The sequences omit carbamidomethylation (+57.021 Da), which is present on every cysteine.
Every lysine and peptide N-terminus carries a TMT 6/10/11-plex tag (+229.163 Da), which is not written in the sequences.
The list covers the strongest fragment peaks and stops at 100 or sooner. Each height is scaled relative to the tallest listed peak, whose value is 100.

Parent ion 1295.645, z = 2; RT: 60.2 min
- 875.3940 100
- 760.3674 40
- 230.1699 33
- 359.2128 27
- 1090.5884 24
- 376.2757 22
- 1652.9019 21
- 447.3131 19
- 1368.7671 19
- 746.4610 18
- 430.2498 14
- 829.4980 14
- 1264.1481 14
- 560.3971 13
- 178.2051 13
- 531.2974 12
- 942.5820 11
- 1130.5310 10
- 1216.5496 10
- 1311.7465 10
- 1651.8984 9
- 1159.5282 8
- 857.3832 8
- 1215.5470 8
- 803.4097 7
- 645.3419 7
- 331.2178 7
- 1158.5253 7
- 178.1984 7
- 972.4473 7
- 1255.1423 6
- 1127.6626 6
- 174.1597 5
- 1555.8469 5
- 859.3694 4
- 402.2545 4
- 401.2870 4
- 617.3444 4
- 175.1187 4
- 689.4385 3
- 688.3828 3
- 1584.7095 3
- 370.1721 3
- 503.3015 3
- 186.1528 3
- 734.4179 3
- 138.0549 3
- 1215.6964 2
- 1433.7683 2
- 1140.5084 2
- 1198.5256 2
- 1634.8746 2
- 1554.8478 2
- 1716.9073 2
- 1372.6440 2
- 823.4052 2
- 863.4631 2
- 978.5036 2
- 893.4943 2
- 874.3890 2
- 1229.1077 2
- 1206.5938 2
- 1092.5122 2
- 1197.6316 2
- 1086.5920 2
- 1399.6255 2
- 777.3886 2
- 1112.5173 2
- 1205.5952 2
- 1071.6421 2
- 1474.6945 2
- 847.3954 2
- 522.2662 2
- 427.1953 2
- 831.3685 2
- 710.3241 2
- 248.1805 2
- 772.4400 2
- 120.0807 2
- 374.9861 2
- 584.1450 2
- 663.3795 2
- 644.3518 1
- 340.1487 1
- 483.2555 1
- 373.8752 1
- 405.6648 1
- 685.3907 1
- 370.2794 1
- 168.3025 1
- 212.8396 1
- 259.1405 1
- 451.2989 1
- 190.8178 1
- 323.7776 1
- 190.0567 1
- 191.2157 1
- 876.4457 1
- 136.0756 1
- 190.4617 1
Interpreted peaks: 376.2757 is y1 +K, 447.3131 is y2 +A, 560.3971 is y3 +I, 689.4385 is y4 +E, 746.4610 is y5 +G, 893.4943 is y6 +M[+15.9949], 688.3828 is y11++, 359.2128 is b1 +E, 430.2498 is b2 +A, 531.2974 is b3 +T, 645.3419 is b4 +N, 760.3674 is b5 +D, 875.3940 is b6 +D, 972.4473 is b7 +P, 1158.5253 is b8 +W, 1215.5470 is b9 +G, 1399.6255 is b11 +PS, 1584.7095 is b13 +GQ, 829.4980 is y6-CH4SO, 942.5820 is y7-CH4SO, 1127.6626 is y9-CH4SO, 1311.7465 is y11-CH4SO, 1368.7671 is y12-CH4SO, 1554.8478 is y13-CH4SO, 1651.8984 is y14-CH4SO, 857.3832 is b6-H2O, 1140.5084 is b8-H2O, 1198.5256 is b9-NH3, 331.2178 is a1, 402.2545 is a2, 503.3015 is a3, 617.3444 is a4, 847.3954 is a6, 1130.5310 is a8, 370.1721 is internal PSGQ, 483.2555 is internal PSGQL, 230.1699 is tag ion, 1159.5282 is b8 isotope, 1216.5496 is b9 isotope
Possible identities:
1. EATNDDPWGPSGQLM[+15.9949]GEIAK [near certain]
Modifications: oxidation on M15
Chemical formula: C106[13C]8H178N26[15N]2O38S
Monoisotopic mass: 2589.2787 Da
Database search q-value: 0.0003
Protein: Clathrin interactor 1 (Clint1, Q99KN9)
Residues: 38-57
Precursor neutral mass: 2589.275 Da

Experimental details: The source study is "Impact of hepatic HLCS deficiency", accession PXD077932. Biological source: Mus musculus. Recorded for this sample: run type: fraction series; material: liver; genotype: Hlcs floxed; time: 24 h fasted; tmt mix: eGFP-injected control and iCre-injected Hlcs liver knockout; fraction: 18. Digestion: trypsin. Peptides were fragmented with HCD and the spectra were recorded on Orbitrap Fusion Lumos.